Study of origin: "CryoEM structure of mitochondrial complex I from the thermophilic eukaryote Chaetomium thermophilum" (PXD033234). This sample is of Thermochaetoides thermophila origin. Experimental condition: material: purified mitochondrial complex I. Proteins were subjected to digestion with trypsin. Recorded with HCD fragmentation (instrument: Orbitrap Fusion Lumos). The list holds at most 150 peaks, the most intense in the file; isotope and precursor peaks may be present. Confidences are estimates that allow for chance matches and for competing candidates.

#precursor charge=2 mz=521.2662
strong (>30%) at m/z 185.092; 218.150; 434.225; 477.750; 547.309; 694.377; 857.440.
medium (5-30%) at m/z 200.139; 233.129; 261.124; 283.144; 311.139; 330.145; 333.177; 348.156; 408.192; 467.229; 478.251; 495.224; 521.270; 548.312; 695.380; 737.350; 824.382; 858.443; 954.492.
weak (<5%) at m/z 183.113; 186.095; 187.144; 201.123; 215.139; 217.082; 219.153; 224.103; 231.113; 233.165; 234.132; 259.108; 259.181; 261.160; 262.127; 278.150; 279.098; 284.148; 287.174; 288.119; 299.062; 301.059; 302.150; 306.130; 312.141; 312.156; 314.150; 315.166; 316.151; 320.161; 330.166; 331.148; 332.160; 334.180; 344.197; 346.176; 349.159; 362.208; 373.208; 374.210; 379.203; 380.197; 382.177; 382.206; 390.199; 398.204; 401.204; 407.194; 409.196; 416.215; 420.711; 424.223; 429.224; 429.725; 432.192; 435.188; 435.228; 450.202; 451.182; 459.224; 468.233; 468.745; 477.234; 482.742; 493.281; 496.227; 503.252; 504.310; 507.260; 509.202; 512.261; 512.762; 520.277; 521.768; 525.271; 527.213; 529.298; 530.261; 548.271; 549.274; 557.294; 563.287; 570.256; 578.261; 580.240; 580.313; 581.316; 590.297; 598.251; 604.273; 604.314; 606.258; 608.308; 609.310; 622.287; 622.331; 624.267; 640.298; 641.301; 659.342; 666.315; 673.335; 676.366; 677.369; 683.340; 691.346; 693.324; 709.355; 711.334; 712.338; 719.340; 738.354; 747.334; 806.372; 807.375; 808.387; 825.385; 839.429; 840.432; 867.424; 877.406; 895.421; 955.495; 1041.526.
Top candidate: SPYFITDAK
Probability: 99%
Mods: none | Molecular formula: C49H72N10O15 | Cleavages seen: 8 of 8 | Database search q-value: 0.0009 | Organism: Chaetomium thermophilum | Peptide ends: one end was not made by the enzyme | Order not fixed by the main ion series: none
Annotated peaks: 218.150: y2 | 333.177: y3 | 434.225: y4 | 547.309: y5 | 694.377: y6 | 857.440: y7 | 429.224: y7^2+ | 954.492: y8 | 477.750: y8^2+ | 185.092: b2 | 348.156: b3 | 495.224: b4 | 608.308: b5 | 709.355: b6 | 824.382: b7 | 895.421: b8 | 200.139: y2-18 | 201.123: y2-17 | 315.166: y3-18 | 316.151: y3-17 | 416.215: y4-18 | 529.298: y5-18 | 676.366: y6-18 | 839.429: y7-18 | 420.711: y7-17^2+ | 468.745: y8-18^2+ | 330.145: b3-18 | 590.297: b5-18 | 691.346: b6-18 | 806.372: b7-18 | 877.406: b8-18 | 320.161: a3 | 467.229: a4 | 580.313: a5 | 867.424: a8 | 512.261: precursor-18^2+ | 521.270: precursor^2+ | 1041.526: precursor | 187.144: internal IT-28 | 215.139: internal IT | 217.082: internal TD | 233.129: internal PY-28 | 233.165: internal FI-28 | 261.124: internal PY | 261.160: internal FI | 283.144: internal YF-28 | 288.119: internal TDA | 311.139: internal YF | 312.156: internal ITD-18 | 330.166: internal ITD | 344.197: internal FIT-18 | 362.208: internal FIT | 401.204: internal ITDA | 408.192: internal PYF | 424.223: internal YFI | 477.234: internal FITD | 525.271: internal YFIT | 737.350: internal PYFITD | 186.095: b2 isotope | 219.153: y2 isotope | 234.132: internal PY-28 isotope | 262.127: internal PY isotope | 284.148: internal YF-28 isotope | 312.141: internal YF isotope | 331.148: b3-18 isotope | 334.180: y3 isotope | 349.159: b3 isotope | 409.196: internal PYF isotope | 429.725: y7^2+ isotope | 435.228: y4 isotope | 468.233: a4 isotope | 478.251: y8^2+ isotope | 496.227: b4 isotope | 512.762: precursor-18^2+ isotope | 521.768: precursor^2+ isotope | 548.312: y5 isotope | 581.316: a5 isotope | 609.310: b5 isotope | 677.369: y6-18 isotope | 695.380: y6 isotope | 738.354: internal PYFITD isotope | 807.375: b7-18 isotope | 825.385: b7 isotope | 840.432: y7-18 isotope | 858.443: y7 isotope | 955.495: y8 isotope